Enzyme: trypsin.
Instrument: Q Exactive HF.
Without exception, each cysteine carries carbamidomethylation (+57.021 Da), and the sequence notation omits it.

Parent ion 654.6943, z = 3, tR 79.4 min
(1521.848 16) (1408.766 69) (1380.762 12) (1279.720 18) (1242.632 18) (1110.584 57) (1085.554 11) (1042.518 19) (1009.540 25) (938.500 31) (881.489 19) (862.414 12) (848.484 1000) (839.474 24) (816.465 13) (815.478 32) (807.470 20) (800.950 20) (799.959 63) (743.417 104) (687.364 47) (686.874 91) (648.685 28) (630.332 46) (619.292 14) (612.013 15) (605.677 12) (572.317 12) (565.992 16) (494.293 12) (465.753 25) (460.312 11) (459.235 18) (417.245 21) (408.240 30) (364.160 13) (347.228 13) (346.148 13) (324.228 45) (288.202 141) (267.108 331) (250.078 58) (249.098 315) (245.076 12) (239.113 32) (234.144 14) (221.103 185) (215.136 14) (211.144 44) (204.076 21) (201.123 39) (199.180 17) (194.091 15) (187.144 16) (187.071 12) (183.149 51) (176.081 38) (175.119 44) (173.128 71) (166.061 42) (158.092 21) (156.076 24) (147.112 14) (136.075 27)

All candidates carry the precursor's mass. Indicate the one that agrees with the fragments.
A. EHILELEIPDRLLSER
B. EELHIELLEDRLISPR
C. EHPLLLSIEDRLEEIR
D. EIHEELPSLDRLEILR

C, i.e. EHPLLLSIEDRLEEIR. Count of matched b and y ions: 3 for A, 1 for B, 13 for C and 2 for D.

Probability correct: 99%
Assigned peaks:
y1-NH3: 158.092
LS-CO internal: 173.128
y1: 175.119
PL-CO internal: 183.149
LS internal: 201.123
PL internal: 211.144
a2: 239.113
ED internal: 245.076
b2-H2O: 249.098
b2: 267.108
y2: 288.202
PLL internal: 324.228
b3-H2O: 346.148
b3: 364.160
y6++: 408.240
y3: 417.245
b4-H2O: 459.235
y7++: 465.753
y14+++: 565.992
b5-H2O: 572.317
y10++: 630.332
precursor-H2O+++: 648.685
y11++: 686.874
y12++: 743.417
y13++: 799.959
y6: 815.478
y14-H2O++: 839.474
y14++: 848.484
y8-NH3: 1042.518
y10-NH3: 1242.632